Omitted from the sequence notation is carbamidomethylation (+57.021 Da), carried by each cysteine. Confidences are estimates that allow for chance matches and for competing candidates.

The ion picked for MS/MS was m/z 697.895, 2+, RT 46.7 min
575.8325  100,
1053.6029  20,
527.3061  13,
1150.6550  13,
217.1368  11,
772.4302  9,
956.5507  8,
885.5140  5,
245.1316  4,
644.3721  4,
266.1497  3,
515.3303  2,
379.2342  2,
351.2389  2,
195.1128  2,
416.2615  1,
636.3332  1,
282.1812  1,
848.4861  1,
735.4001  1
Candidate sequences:
- MLPPAIQEVLQR [0.99]
Calculated mass: 1393.7752 Da
Matched intensity: 98%
Protein: ABC1 atypical kinase-like domain-containing protein (CTHT_0067700, G0SGV4)
Residues: 465-476
Protein's organism: Chaetomium thermophilum
Neutral mass: 1393.775 Da
Explained peaks:
195.1128: int(PP)
217.1368: a2+
245.1316: b2+
266.1497: int(PPA)
282.1812: int(PAI)
379.2342: int(LPPA)
416.2615: y3+
515.3303: y4+
527.3061: y9++
575.8325: y10++
636.3332: int(PPAIQE)
644.3721: y5+
772.4302: y6+
885.5140: y7+
956.5507: y8+
1053.6029: y9+
1150.6550: y10+

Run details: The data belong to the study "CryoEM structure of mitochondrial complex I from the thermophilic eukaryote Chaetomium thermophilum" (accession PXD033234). Sample organism: Thermochaetoides thermophila. Conditions of this sample: material: purified mitochondrial complex I. The enzyme used for digestion was trypsin. Recorded with HCD fragmentation (instrument: Orbitrap Fusion Lumos).